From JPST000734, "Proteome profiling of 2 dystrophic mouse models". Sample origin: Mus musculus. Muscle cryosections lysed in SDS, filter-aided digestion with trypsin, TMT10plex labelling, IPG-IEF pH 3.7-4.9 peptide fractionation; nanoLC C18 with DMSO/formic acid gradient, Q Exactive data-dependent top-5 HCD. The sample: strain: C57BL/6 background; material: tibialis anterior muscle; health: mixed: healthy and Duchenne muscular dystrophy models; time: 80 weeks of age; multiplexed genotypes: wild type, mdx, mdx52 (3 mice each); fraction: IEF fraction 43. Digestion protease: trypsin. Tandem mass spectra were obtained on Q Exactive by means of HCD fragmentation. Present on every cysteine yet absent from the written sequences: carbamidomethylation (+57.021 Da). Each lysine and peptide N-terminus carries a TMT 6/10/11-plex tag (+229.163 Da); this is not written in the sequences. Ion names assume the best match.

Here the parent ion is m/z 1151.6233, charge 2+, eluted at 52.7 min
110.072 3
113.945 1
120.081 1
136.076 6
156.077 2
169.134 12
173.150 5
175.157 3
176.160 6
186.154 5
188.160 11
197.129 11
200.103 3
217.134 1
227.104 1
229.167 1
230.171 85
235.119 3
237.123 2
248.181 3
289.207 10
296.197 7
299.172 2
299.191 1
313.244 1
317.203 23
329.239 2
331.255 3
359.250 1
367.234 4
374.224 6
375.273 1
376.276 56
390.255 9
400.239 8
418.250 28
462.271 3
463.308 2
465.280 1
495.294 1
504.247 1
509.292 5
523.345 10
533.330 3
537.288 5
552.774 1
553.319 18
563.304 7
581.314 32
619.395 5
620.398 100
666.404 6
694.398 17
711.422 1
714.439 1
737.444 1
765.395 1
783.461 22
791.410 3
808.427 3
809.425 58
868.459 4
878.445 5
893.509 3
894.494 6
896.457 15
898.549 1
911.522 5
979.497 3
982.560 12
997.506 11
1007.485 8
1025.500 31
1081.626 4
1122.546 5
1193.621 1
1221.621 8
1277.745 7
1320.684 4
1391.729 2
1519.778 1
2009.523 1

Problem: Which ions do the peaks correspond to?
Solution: imm F = 120.081, imm Y = 136.076, internal PV-CO = 169.134, internal PV = 197.129, internal AQ = 200.103, internal EP = 227.104, cleaved tag = 230.171, a1 = 289.207, internal PVV = 296.197, internal VAQ = 299.172, b1 = 317.203, y1-NH3 = 359.250, internal PVVA = 367.234, y1 = 376.276, a2 = 390.255, b2-H2O = 400.239, b2 = 418.250, internal PVVAQ = 495.294, y2 = 523.345, a3 = 553.319, b3-H2O = 563.304, b3 = 581.314, y3 = 620.398, a4 = 666.404, b4 = 694.398, y4 = 783.461, b5-H2O = 791.410, b5 = 809.425, a6 = 868.459, b6-H2O = 878.445, y5-NH3 = 894.494, b6 = 896.457, y5 = 911.522, y6 = 982.560, a7 = 997.506, b7-H2O = 1007.485, b7 = 1025.500, y7 = 1081.626, b8 = 1122.546, a9 = 1193.621, b9 = 1221.621, y9 = 1277.745, b10 = 1320.684, b11 = 1391.729, b12 = 1519.778

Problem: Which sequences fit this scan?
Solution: STYLN[Deamidated]SEPVVAQYPFK (0.99)

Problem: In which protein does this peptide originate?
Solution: Titin (Ttn, A2ASS6), residues 24113 to 24128.